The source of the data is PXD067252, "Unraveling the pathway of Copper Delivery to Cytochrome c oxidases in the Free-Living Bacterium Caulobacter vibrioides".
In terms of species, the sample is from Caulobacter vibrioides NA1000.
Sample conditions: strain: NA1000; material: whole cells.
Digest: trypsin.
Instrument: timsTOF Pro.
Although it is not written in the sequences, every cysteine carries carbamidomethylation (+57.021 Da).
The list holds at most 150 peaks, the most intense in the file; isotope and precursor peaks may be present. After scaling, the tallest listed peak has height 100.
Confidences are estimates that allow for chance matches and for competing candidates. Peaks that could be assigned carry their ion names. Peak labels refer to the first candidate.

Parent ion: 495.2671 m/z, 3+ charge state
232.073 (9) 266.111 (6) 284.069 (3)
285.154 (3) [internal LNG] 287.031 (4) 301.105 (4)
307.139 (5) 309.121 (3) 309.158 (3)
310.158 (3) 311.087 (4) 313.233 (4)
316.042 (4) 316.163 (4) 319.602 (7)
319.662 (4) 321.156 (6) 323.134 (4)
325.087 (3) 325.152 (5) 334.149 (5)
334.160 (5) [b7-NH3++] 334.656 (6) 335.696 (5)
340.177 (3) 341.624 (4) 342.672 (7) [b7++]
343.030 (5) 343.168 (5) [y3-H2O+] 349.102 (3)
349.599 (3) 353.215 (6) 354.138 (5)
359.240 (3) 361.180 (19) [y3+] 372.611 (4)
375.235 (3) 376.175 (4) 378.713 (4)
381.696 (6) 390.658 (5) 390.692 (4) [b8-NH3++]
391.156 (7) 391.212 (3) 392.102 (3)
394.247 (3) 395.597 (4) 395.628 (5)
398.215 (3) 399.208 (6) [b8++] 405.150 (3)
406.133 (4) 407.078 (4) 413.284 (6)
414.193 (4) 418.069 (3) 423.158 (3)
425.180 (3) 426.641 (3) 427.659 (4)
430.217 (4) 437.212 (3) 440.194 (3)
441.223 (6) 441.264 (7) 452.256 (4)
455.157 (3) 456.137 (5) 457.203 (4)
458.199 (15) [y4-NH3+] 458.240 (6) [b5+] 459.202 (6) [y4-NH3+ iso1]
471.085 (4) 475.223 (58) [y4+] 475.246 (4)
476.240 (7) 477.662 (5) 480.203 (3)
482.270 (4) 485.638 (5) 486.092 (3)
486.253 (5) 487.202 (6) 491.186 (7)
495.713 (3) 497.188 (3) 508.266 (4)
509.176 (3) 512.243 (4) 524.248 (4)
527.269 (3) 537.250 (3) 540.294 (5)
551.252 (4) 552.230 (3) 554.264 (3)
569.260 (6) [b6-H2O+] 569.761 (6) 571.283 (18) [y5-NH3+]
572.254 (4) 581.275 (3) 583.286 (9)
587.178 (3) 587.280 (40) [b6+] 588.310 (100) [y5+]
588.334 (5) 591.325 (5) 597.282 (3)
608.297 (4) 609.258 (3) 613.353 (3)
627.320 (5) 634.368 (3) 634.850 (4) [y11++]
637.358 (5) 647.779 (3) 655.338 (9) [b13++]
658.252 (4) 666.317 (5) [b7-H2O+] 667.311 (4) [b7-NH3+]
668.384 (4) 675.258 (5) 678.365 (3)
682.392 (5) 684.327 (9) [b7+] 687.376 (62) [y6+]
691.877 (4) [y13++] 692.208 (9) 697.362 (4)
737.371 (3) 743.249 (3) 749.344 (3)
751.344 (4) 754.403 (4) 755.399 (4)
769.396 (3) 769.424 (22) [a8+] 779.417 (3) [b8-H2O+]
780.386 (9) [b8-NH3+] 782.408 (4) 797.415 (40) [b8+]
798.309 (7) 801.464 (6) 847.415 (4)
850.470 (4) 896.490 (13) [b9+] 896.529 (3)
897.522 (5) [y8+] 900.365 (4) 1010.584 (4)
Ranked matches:
  TGGKNEPLVLNGER: 99%
Mods: none; Elemental formula: C62H106N20O22; Calculated mass: 1482.7791 Da; Backbone bonds with an ion: 10 of 13; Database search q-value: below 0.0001; Protein: Aminopeptidase N (pepN, P37893); Location: 46-59; Species: Caulobacter vibrioides; Measured neutral mass: 1482.779 Da; Order not shown by the fragments: K4-N5, G12-E13